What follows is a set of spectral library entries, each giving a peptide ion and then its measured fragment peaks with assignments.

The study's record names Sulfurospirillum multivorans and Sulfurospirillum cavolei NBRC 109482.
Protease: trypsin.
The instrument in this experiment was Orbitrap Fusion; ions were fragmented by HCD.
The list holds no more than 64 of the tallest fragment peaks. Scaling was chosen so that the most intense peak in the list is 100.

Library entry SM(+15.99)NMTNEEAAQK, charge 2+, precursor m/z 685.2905
m/z 129.102; h 16; annotation y1-18
m/z 130.086; h 8; annotation y1-17
m/z 136.039; h 29
m/z 137.047; h 6
m/z 143.081; h 27
m/z 147.113; h 30; annotation y1
m/z 153.066; h 6
m/z 154.050; h 70
m/z 170.092; h 8
m/z 171.076; h 28; annotation b2-64
m/z 173.451; h 37
m/z 173.455; h 26
m/z 185.092; h 9
m/z 191.085; h 10
m/z 200.037; h 20
m/z 203.103; h 7
m/z 218.048; h 15
m/z 235.075; h 84; annotation b2
m/z 257.161; h 15; annotation y2-18
m/z 258.144; h 24; annotation y2-17
m/z 262.085; h 10
m/z 275.171; h 18; annotation y2
m/z 285.119; h 13; annotation b3-64
m/z 314.135; h 8
m/z 346.208; h 36; annotation y3
m/z 349.117; h 63; annotation b3
m/z 355.070; h 7
m/z 361.025; h 6
m/z 404.159; h 16
m/z 417.245; h 32; annotation y4
m/z 480.158; h 12; annotation b4
m/z 480.209; h 11
m/z 498.220; h 10
m/z 546.287; h 22; annotation y5
m/z 625.261; h 17
m/z 644.785; h 7
m/z 645.280; h 11
m/z 653.293; h 7; annotation precursor-64^2
m/z 653.792; h 26
m/z 657.321; h 6; annotation y6-18
m/z 675.331; h 18; annotation y6
m/z 676.290; h 15; annotation precursor-18^2
m/z 677.278; h 7
m/z 740.289; h 43
m/z 775.359; h 11
m/z 789.375; h 34; annotation y7
m/z 839.357; h 25
m/z 873.410; h 8
m/z 876.406; h 9
m/z 890.422; h 59; annotation y8
m/z 891.425; h 100
m/z 940.404; h 19
m/z 977.453; h 7
m/z 1004.455; h 6
m/z 1021.465; h 11; annotation y9
m/z 1022.465; h 31
m/z 1041.452; h 10
m/z 1078.501; h 6
m/z 1118.489; h 10
m/z 1119.481; h 14
m/z 1135.505; h 30; annotation y10
m/z 1136.508; h 84
m/z 1152.503; h 7
m/z 1294.514; h 8
Probability: 0.99

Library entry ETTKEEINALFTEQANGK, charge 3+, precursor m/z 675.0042
m/z 110.071; h 7
m/z 120.081; h 34; annotation immonium F
m/z 129.102; h 18; annotation y1-18
m/z 136.076; h 4
m/z 147.113; h 9; annotation y1
m/z 158.092; h 4; annotation internal NA-28
m/z 159.076; h 6
m/z 185.092; h 5
m/z 186.087; h 6; annotation internal NA
m/z 203.103; h 7; annotation a2
m/z 204.134; h 11; annotation y2
m/z 213.087; h 6; annotation b2-18
m/z 215.139; h 4
m/z 221.129; h 7; annotation internal FT-28
m/z 223.155; h 7
m/z 228.134; h 6; annotation internal IN
m/z 231.098; h 9; annotation b2
m/z 233.165; h 5
m/z 249.123; h 8; annotation internal FT
m/z 251.150; h 7
m/z 287.135; h 7
m/z 299.171; h 4; annotation internal INA
m/z 301.151; h 6; annotation y3-17
m/z 318.177; h 21; annotation y3
m/z 359.156; h 4; annotation internal TEQ
m/z 389.215; h 20; annotation y4
m/z 438.715; h 6; annotation y8-18^2
m/z 447.720; h 5; annotation y8^2
m/z 464.225; h 6; annotation b8-18^2
m/z 473.230; h 12; annotation b8^2
m/z 495.256; h 5; annotation y9-18^2
m/z 499.264; h 4
m/z 499.744; h 15; annotation b9-18^2
m/z 500.247; h 19; annotation y5-17
m/z 508.749; h 18; annotation b9^2
m/z 517.274; h 20; annotation y5
m/z 571.273; h 7; annotation b5-18
m/z 628.306; h 7; annotation y6-18
m/z 646.317; h 33; annotation y6
m/z 700.316; h 21; annotation b6-18
m/z 718.327; h 10; annotation b6
m/z 729.354; h 6; annotation y7-18
m/z 730.337; h 5; annotation y7-17
m/z 747.365; h 78; annotation y7
m/z 756.309; h 6
m/z 786.402; h 5
m/z 795.390; h 4
m/z 813.400; h 16; annotation b7-18
m/z 822.437; h 5
m/z 831.411; h 14; annotation b7
m/z 876.423; h 15; annotation y8-18
m/z 877.407; h 10; annotation y8-17
m/z 894.433; h 100; annotation y8
m/z 910.416; h 4
m/z 927.444; h 8; annotation b8-18
m/z 938.388; h 8
m/z 945.455; h 9; annotation b8
m/z 981.454; h 7
m/z 998.481; h 12; annotation b9-18
m/z 999.468; h 11; annotation b9-17
m/z 1007.517; h 15; annotation y9
m/z 1016.491; h 35; annotation b9
m/z 1078.554; h 4; annotation y10
m/z 1129.575; h 9; annotation b10
Probability: 0.99

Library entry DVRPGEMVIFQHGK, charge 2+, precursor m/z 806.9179
m/z 110.071; h 49; annotation immonium H
m/z 120.081; h 16; annotation immonium F
m/z 129.102; h 12; annotation y1-18
m/z 136.076; h 51
m/z 147.113; h 7; annotation y1
m/z 173.453; h 16
m/z 175.119; h 7
m/z 186.124; h 5; annotation y2-18
m/z 187.108; h 6; annotation a2
m/z 195.088; h 13; annotation internal HG
m/z 204.134; h 27; annotation y2
m/z 213.098; h 6
m/z 249.160; h 10
m/z 257.124; h 16
m/z 277.118; h 7
m/z 304.161; h 10
m/z 322.140; h 26
m/z 323.182; h 10; annotation y3-18
m/z 328.198; h 7
m/z 341.193; h 59; annotation y3
m/z 371.204; h 20; annotation b3
m/z 433.204; h 8
m/z 434.215; h 6
m/z 451.242; h 6; annotation y4-18
m/z 452.225; h 8; annotation y4-17
m/z 469.252; h 8; annotation y4
m/z 561.299; h 14
m/z 616.321; h 16; annotation y5
m/z 629.366; h 7
m/z 647.320; h 25
m/z 654.321; h 7; annotation b6
m/z 674.384; h 16
m/z 676.352; h 5
m/z 691.357; h 8; annotation y12-17^2
m/z 705.354; h 16; annotation b12^2
m/z 728.852; h 18
m/z 729.404; h 6; annotation y6
m/z 733.865; h 23; annotation b13^2
m/z 740.399; h 7; annotation y13-18^2
m/z 740.899; h 9; annotation y13-18^2 isotope
m/z 742.870; h 15
m/z 749.404; h 100; annotation y13^2
m/z 757.364; h 10; annotation a7
m/z 785.360; h 7; annotation b7
m/z 789.417; h 10
m/z 797.912; h 27; annotation precursor-18^2
m/z 798.409; h 31; annotation precursor-17^2
m/z 803.427; h 28
m/z 884.430; h 22; annotation b8
m/z 902.495; h 21
m/z 969.519; h 9; annotation a9
m/z 997.514; h 32; annotation b9
m/z 1017.522; h 37
m/z 1116.588; h 8; annotation a10
m/z 1144.582; h 23; annotation b10
m/z 1146.564; h 43
m/z 1157.616; h 9
m/z 1193.727; h 7
m/z 1242.632; h 16; annotation y11
m/z 1244.646; h 18; annotation a11
m/z 1257.724; h 14
m/z 1272.642; h 63; annotation b11
m/z 1293.634; h 31
m/z 1409.701; h 10; annotation b12
Probability: 0.99

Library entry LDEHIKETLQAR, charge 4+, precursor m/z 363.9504
m/z 110.071; h 26; annotation immonium H
m/z 120.081; h 17
m/z 129.102; h 70
m/z 130.086; h 9
m/z 143.118; h 9
m/z 147.113; h 14
m/z 155.082; h 6
m/z 158.092; h 27; annotation y1-17
m/z 167.118; h 5
m/z 170.060; h 10
m/z 173.452; h 7
m/z 175.119; h 60; annotation y1
m/z 179.098; h 5; annotation y3-17^2
m/z 181.061; h 9
m/z 183.113; h 7
m/z 187.144; h 12
m/z 199.071; h 5
m/z 201.123; h 19; annotation a2
m/z 217.082; h 23; annotation internal DE-28
m/z 221.103; h 6
m/z 223.155; h 18; annotation internal HI-28
m/z 229.119; h 10; annotation b2
m/z 229.129; h 11; annotation y2-17
m/z 240.134; h 8
m/z 242.186; h 5; annotation internal IK
m/z 245.077; h 7; annotation internal DE
m/z 246.156; h 69; annotation y2
m/z 249.098; h 16; annotation internal EH-18
m/z 251.150; h 15; annotation internal HI
m/z 267.109; h 15; annotation internal EH
m/z 338.711; h 5
m/z 339.178; h 11
m/z 340.162; h 9
m/z 347.716; h 20
m/z 356.204; h 11; annotation y3-18
m/z 357.188; h 72; annotation y3-17
m/z 362.182; h 5; annotation internal EHI-18
m/z 374.215; h 100; annotation y3
m/z 380.193; h 6; annotation internal EHI
m/z 382.136; h 53; annotation internal DEH
m/z 413.209; h 6
m/z 427.206; h 5
m/z 444.282; h 9
m/z 452.233; h 6
m/z 452.262; h 5
m/z 460.746; h 8
m/z 467.225; h 11; annotation a4
m/z 469.751; h 26
m/z 470.272; h 9; annotation y4-17
m/z 487.299; h 22; annotation y4
m/z 490.278; h 6
m/z 495.220; h 29; annotation b4
m/z 499.263; h 10
m/z 547.310; h 12
m/z 557.366; h 9
m/z 571.320; h 9; annotation y5-17
m/z 588.347; h 16; annotation y5
m/z 608.305; h 8; annotation b5
m/z 700.361; h 5; annotation y6-17
m/z 717.390; h 13; annotation y6
m/z 734.348; h 8
m/z 835.396; h 5
m/z 845.485; h 9; annotation y7
m/z 853.407; h 5
Probability: 0.99

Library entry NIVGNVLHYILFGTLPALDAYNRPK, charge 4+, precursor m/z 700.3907
m/z 110.071; h 8; annotation immonium H
m/z 120.081; h 33; annotation immonium F
m/z 129.102; h 24; annotation y1-18
m/z 131.107; h 5
m/z 133.086; h 6
m/z 136.076; h 14; annotation immonium Y
m/z 141.102; h 12; annotation internal PA-28
m/z 143.070; h 7
m/z 145.122; h 14
m/z 147.113; h 9; annotation y1
m/z 155.118; h 9
m/z 157.134; h 4
m/z 159.102; h 10
m/z 169.097; h 9; annotation internal PA
m/z 173.128; h 15
m/z 173.451; h 78
m/z 173.456; h 15
m/z 183.113; h 16
m/z 185.165; h 5; annotation internal IV-28
m/z 199.181; h 4
m/z 200.139; h 100; annotation a2
m/z 201.123; h 11
m/z 213.160; h 4; annotation internal IV
m/z 215.128; h 5
m/z 228.134; h 28; annotation b2
m/z 243.134; h 4
m/z 249.123; h 8
m/z 271.140; h 5; annotation internal VGN
m/z 273.036; h 5
m/z 277.119; h 6
m/z 288.135; h 8
m/z 327.203; h 8; annotation b3
m/z 397.208; h 9; annotation internal PALD
m/z 514.309; h 8; annotation y4
m/z 572.810; h 50; annotation y10^2
m/z 603.412; h 8
m/z 620.436; h 11
m/z 629.353; h 4; annotation y11^2
m/z 649.361; h 7
m/z 677.375; h 9; annotation y5
m/z 697.048; h 4; annotation y18^3
m/z 748.411; h 19; annotation y6
m/z 781.923; h 6; annotation y14^2
m/z 783.416; h 8
m/z 797.431; h 5
m/z 804.393; h 4
m/z 824.787; h 8; annotation y22^3
m/z 857.809; h 6; annotation y23^3
m/z 863.438; h 24; annotation y7
m/z 896.502; h 8
m/z 949.974; h 5
m/z 976.524; h 14; annotation y8
m/z 977.043; h 4
m/z 980.491; h 4
m/z 1009.585; h 14
m/z 1045.065; h 5; annotation y18^2
m/z 1047.558; h 10; annotation y9
m/z 1123.565; h 5
m/z 1144.612; h 72; annotation y10
m/z 1197.642; h 4
m/z 1213.676; h 5
m/z 1296.713; h 7
m/z 1315.729; h 5
m/z 1409.796; h 5
Probability: 0.99

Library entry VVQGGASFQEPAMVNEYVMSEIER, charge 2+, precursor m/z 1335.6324
m/z 171.149; h 13; annotation a2
m/z 173.453; h 15
m/z 175.119; h 19; annotation y1
m/z 186.087; h 8; annotation internal QG
m/z 199.144; h 10; annotation b2
m/z 228.134; h 9; annotation internal VQ
m/z 243.109; h 8; annotation internal QGG
m/z 258.108; h 9; annotation internal QE
m/z 269.124; h 6
m/z 285.156; h 15; annotation internal VQG
m/z 297.119; h 12
m/z 304.161; h 18; annotation y2
m/z 314.146; h 19; annotation internal QGGA
m/z 327.203; h 14; annotation b3
m/z 363.166; h 6; annotation internal SFQ
m/z 366.141; h 11
m/z 368.193; h 9
m/z 384.151; h 11
m/z 384.224; h 13; annotation b4
m/z 396.188; h 13
m/z 401.178; h 6
m/z 413.214; h 15
m/z 417.246; h 22; annotation y3
m/z 441.246; h 7; annotation b5
m/z 467.261; h 8
m/z 484.288; h 9; annotation a6
m/z 492.209; h 6; annotation internal SFQE
m/z 512.283; h 21; annotation b6
m/z 513.210; h 16
m/z 530.237; h 7
m/z 531.220; h 6
m/z 546.289; h 14; annotation y4
m/z 548.247; h 12
m/z 581.305; h 13; annotation b7-18
m/z 599.315; h 15; annotation b7
m/z 633.321; h 42; annotation y5
m/z 657.336; h 8
m/z 659.278; h 12
m/z 676.305; h 8
m/z 677.288; h 12
m/z 728.374; h 16; annotation b8-18
m/z 746.384; h 15; annotation b8
m/z 763.411; h 7
m/z 764.362; h 64; annotation y6
m/z 787.338; h 8
m/z 788.321; h 13
m/z 805.350; h 15
m/z 834.393; h 10; annotation y14^2
m/z 856.433; h 7; annotation b9-18
m/z 863.430; h 33; annotation y7
m/z 874.443; h 17; annotation b9
m/z 904.418; h 11
m/z 985.475; h 12; annotation b10-18
m/z 986.465; h 6; annotation b10-17
m/z 1003.485; h 36; annotation b10
m/z 1026.493; h 28; annotation y8
m/z 1155.536; h 16; annotation y9
m/z 1227.558; h 9; annotation y22-18^2
m/z 1269.579; h 52; annotation y10
m/z 1368.648; h 29; annotation y11
m/z 1499.688; h 14; annotation y12
m/z 1570.726; h 6; annotation y13
m/z 1667.777; h 100; annotation y14
m/z 1796.819; h 18; annotation y15
Probability: 0.99